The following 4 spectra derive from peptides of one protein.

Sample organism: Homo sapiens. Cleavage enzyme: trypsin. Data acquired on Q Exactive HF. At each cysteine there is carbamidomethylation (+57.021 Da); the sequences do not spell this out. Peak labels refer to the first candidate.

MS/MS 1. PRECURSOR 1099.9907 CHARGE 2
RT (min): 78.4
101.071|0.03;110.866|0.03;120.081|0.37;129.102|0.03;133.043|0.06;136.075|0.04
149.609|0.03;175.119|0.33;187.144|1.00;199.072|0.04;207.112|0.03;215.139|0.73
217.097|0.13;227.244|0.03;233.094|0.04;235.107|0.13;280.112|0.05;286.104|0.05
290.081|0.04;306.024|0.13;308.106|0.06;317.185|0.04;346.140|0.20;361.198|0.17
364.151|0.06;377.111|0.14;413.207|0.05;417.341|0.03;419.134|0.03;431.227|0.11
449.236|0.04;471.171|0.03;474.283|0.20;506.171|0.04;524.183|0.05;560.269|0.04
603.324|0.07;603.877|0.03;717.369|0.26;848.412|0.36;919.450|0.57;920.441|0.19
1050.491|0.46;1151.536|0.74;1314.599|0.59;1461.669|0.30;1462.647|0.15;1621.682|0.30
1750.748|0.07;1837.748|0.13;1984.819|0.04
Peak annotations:
y1	175.119
y2	361.198
y3	474.283
y4	603.324
y5	717.369
y6	848.412
y7	919.450
y8	1050.491
y9	1151.536
y10	1314.599
y11	1461.669
y12	1621.682
y13	1750.748
y14	1837.748
y15	1984.819
b2	215.139
b4	449.236
b4-H2O	431.227
b5-H2O	560.269
a2	187.144
internal FS-CO	207.112
internal FS-H2O	217.097
internal TM	233.094
internal FS	235.107
internal CF-CO	280.112
internal EC	290.081
internal CF	308.106
internal FSE-H2O	346.140
internal FSE	364.151
internal SEC	377.111
internal CFY	471.171
internal FSEC	524.183
F immonium	120.081
C(cam) immonium	133.043
Y immonium	136.075
First choice: TIFSECFYTMAMNELWR (prob. 99%)

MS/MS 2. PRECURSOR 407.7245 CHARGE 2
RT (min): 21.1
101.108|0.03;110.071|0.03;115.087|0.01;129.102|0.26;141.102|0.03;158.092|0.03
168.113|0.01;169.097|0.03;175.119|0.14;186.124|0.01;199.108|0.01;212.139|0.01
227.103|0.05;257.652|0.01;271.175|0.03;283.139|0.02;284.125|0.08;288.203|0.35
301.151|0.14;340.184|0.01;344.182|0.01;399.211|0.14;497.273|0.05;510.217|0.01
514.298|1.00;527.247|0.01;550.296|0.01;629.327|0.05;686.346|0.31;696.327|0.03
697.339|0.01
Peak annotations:
y1	175.119
y2	288.203
y4	514.298
y4^2+	257.652
y5	629.327
y6	686.346
b2	186.124
b3	301.151
b5	527.247
y1-NH3	158.092
y2-NH3	271.175
y4-NH3	497.273
b2-H2O	168.113
b2-NH3	169.097
b3-H2O	283.139
b3-NH3	284.125
b5-NH3	510.217
a1	101.108
precursor-NH3^2+	399.211
internal PE-CO	199.108
internal PE	227.103
internal PEL	340.184
First choice: KGDPELR (prob. 99%)

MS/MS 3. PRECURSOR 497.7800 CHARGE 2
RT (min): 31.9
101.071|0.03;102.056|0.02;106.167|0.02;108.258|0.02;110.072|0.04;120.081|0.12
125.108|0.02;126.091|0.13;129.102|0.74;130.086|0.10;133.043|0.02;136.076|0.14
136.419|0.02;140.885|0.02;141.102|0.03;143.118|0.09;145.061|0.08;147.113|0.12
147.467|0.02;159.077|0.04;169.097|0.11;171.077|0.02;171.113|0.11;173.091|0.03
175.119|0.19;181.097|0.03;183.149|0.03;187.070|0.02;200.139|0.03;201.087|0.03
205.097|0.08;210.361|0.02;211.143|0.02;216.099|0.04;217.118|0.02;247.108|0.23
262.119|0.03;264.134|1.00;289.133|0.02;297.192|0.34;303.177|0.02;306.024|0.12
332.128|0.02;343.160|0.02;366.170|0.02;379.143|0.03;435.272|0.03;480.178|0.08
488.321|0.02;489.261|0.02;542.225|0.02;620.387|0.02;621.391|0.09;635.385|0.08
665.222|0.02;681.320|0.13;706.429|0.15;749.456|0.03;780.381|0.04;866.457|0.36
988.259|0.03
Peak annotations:
y1	175.119
y4	488.321
y5	635.385
y6	706.429
y7	866.457
b2	289.133
precursor-NH3^2+	489.261
F immonium	120.081
C(cam) immonium	133.043
First choice: KCAFVLTR (prob. 99%)

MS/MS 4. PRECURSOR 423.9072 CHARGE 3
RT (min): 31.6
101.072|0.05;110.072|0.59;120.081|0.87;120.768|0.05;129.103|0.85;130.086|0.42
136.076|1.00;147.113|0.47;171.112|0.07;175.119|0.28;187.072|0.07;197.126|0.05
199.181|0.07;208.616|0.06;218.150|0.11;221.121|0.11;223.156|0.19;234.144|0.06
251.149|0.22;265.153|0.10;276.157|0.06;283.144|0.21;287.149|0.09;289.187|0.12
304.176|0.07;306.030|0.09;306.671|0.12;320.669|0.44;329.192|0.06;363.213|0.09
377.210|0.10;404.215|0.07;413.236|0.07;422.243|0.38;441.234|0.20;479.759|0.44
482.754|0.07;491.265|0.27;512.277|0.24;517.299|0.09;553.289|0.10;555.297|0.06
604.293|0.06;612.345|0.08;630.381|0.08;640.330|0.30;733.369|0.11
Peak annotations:
y1	147.113
y2	218.150
y3	289.187
y4	404.215
y5	517.299
y6	630.381
b2	304.176
b3	441.234
b3^2+	221.121
b4	512.277
b5	640.330
b5^2+	320.669
b6^2+	377.210
b8^2+	491.265
y1-H2O	129.103
y1-NH3	130.086
b2-NH3	287.149
b8-NH3^2+	482.754
a3	413.236
internal DA	187.072
Q immonium	101.072
H immonium	110.072
F immonium	120.081
First choice: FRHAQLLDAAK (prob. 99%)

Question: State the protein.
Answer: N-acylglucosamine 2-epimerase (RENBP, P51606).

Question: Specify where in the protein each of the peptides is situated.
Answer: FRHAQLLDAAK (85-95), KCAFVLTR (113-120), TIFSECFYTMAMNELWR (130-146), KGDPELR (273-279).

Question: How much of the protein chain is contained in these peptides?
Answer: Sequence coverage: 43/427 residues, 10%.